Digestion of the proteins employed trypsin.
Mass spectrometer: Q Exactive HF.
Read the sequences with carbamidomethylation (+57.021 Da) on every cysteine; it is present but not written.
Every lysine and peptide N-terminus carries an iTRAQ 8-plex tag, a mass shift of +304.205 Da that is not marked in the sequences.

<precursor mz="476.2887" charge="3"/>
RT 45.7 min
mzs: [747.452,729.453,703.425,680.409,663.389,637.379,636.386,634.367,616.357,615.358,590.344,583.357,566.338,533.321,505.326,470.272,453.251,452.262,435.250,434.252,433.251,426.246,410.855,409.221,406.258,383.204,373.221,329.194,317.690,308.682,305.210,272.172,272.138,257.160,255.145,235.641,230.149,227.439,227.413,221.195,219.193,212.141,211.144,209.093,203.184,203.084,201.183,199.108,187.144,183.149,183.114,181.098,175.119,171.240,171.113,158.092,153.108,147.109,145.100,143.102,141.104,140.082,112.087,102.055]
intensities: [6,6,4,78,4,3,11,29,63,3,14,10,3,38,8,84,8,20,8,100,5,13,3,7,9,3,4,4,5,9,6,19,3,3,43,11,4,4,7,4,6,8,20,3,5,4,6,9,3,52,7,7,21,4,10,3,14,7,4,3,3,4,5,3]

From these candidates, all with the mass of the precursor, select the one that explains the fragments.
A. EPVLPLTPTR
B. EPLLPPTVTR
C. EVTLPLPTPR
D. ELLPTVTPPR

Answer: C
Matches (b and y ions) = 3 for A, 2 for B, 11 for C and 5 for D.

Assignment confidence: high
Fragment annotation:
434.252 b1+
470.272 y4+
680.409 y6+
616.357 b3-H2O+
183.149 int(LP-CO)
255.145 y2-NH3+
533.321 b2+
634.367 b3+
175.119 y1+
452.262 y4-H2O+
211.144 int(LP)
272.172 y2+
235.641 y4++
171.113 int(PT-CO)
583.357 y5+
406.258 a1+
199.108 int(PT)
453.251 y4-NH3+
505.326 a2+
181.098 int(PT-H2O)
305.210 whole tag
747.452 b4+
729.453 b4-H2O+
112.087 immonium R-NH3
373.221 y3+
663.389 y6-NH3+
158.092 y1-NH3+
566.338 y5-NH3+
102.055 immonium E